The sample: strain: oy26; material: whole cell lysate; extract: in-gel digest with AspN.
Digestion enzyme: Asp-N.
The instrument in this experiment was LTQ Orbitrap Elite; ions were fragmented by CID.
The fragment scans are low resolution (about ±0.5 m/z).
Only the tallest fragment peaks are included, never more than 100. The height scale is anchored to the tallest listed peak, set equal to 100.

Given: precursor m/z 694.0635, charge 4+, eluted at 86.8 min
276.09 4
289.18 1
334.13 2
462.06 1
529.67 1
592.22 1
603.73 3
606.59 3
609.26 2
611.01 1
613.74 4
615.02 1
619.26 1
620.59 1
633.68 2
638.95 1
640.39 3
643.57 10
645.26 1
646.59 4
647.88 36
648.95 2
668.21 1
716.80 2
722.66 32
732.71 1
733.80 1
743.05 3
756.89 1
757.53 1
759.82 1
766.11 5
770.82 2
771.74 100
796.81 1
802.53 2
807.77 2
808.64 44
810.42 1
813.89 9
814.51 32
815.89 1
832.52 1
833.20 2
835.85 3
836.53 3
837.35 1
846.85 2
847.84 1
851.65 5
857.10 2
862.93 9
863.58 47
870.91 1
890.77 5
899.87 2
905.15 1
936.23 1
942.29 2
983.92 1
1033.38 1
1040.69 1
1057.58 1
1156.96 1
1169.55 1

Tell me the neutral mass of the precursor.
Taking the proton mass 1.00728 off the m/z and then multiplying by 4 gives 2772.225 Da.

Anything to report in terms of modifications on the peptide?
Yes, report carbamidomethylation on C13.

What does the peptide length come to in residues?
Length: 24 residues.

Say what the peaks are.
y13(2+) 743.05 | y15(2+) 835.85 | y17(3+) 646.59 | y19(3+) 722.66 | y20(3+) 771.74 | y22(3+) 862.93 | b5 609.26 | y21(3+) or b14-H2O(2+) 813.89

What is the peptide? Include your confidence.
DAFQFVEEHGEVC(+57.02)PANWHKGSDTI (almost certain, 99%)

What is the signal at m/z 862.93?
For m/z 862.93, the assignment is y22(3+): the last 22 residues (FQFVEEHGEVCPANWHKGSDTI), charge 3+.

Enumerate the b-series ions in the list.
b5.

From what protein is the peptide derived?
Peroxiredoxin tpx1 (tpx1, O74887), residues 157 to 180.

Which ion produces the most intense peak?
The identity of the m/z 771.74 peak is y20(3+): the last 20 residues (FVEEHGEVCPANWHKGSDTI), charge 3+.